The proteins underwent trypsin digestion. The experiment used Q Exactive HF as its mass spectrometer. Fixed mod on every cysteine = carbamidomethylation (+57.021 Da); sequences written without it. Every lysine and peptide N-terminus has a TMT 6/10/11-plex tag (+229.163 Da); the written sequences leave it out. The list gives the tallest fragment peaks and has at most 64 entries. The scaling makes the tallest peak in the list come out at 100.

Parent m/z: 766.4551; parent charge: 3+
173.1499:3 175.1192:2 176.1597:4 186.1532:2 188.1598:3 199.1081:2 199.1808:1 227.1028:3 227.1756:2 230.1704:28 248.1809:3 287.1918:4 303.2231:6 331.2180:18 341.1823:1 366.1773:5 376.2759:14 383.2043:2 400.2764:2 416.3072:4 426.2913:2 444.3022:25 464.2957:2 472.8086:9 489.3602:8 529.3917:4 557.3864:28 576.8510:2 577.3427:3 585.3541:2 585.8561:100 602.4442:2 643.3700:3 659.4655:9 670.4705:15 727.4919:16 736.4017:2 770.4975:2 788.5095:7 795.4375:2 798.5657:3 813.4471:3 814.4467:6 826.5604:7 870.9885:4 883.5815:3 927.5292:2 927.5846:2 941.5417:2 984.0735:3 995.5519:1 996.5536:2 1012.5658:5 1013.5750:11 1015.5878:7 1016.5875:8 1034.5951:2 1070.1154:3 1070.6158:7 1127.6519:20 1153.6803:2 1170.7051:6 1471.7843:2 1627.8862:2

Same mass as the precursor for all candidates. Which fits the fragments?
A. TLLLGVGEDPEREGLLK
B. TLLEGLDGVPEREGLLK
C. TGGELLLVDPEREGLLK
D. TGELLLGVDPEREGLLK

Best fit: A

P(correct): 99%
Fragment ions:
ion	m/z
int. PE-28	199.11
int. LL-28	199.18
int. PE	227.10
int. LL	227.18
intact tag	230.17
a1	303.22
b1	331.22
y1	376.28
int. PER	383.20
a2	416.31
b2-18	426.29
b2	444.30
y6-17(2+)	464.30
y6(2+)	472.81
y2	489.36
a3	529.39
b3	557.39
y8-18(2+)	576.85
y8-17(2+)	577.34
y8(2+)	585.86
y3	602.44
y9(2+)	643.37
y4	659.47
b4	670.47
b5	727.49
y11(2+)	736.40
y5-18	770.50
y5	788.51
a6	798.57
y13(2+)	814.45
b6	826.56
y14(2+)	870.99
b7	883.58
y15(2+)	927.53
y6-17	927.58
y16(2+)	984.07
b9	1127.65
y8-17	1153.68
y8	1170.71
y11	1471.78
y13	1627.89